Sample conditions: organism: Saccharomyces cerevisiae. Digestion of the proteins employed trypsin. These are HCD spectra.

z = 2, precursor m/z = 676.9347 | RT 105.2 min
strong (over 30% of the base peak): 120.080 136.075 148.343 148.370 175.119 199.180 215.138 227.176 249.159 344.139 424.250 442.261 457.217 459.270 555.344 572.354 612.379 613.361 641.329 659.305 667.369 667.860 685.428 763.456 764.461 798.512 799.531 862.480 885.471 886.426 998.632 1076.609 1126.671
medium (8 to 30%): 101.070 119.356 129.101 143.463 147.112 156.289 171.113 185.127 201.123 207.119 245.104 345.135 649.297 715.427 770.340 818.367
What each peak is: y1 175.119, y4 459.270, y5 572.354, y6 685.428, y7 798.512, y9 998.632, b2 227.176, b4 442.261, b5 555.344, b4-18 424.250, a2 199.180, imm(Q) 101.070
Rank 1: IIQSILLIGLNR (0.99)
Modified residues: none
Elemental formula: C62H113N17O16
Calculated monoisotopic mass: 1351.8551 Da
Precursor mass error: -0.2 ppm
Share of listed intensity explained: 30%
Bonds covered: 8 of 11
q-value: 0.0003
Stretches of unproven order: G9-N11